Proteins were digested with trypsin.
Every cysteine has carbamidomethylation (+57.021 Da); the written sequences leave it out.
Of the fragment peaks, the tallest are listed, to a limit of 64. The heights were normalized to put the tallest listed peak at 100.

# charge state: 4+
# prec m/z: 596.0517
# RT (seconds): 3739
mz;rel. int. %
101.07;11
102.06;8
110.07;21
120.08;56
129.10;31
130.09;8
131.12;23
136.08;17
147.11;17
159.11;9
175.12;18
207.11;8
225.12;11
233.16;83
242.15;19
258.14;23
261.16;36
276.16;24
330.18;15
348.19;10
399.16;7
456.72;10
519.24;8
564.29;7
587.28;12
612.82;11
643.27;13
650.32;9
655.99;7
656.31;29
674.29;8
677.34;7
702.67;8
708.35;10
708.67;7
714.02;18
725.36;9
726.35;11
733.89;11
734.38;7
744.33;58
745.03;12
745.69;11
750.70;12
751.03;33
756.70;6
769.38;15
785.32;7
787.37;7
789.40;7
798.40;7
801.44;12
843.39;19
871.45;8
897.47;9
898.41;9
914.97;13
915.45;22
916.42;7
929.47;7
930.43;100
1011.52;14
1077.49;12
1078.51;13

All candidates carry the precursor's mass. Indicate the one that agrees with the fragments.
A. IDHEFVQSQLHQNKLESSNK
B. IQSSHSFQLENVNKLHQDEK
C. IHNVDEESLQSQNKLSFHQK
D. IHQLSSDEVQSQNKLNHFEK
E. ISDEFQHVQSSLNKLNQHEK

Answer: B

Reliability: confident, 99%
Peak annotations: 101.07 [immonium Q], 102.06 [immonium E], 110.07 [immonium H], 120.08 [immonium F], 129.10 [y1-H2O], 130.09 [y1-NH3], 147.11 [y1], 225.12 [b2-NH3], 242.15 [b2], 258.14 [y2-H2O], 276.16 [y2], 399.16 [int(SSHS)], 519.24 [y4], 612.82 [y10^2], 655.99 [y16^3], 656.31 [y5], 677.34 [y11^2], 714.02 [y18^3], 725.36 [y12-NH3^2], 733.89 [y12^2], 745.69 [b19^3], 756.70 [y19^3], 769.38 [y6], 787.37 [b7], 789.40 [y13-NH3^2], 798.40 [b14-NH3^2], 871.45 [y14^2], 897.47 [y7], 898.41 [b8-NH3], 914.97 [y15^2], 1011.52 [y8]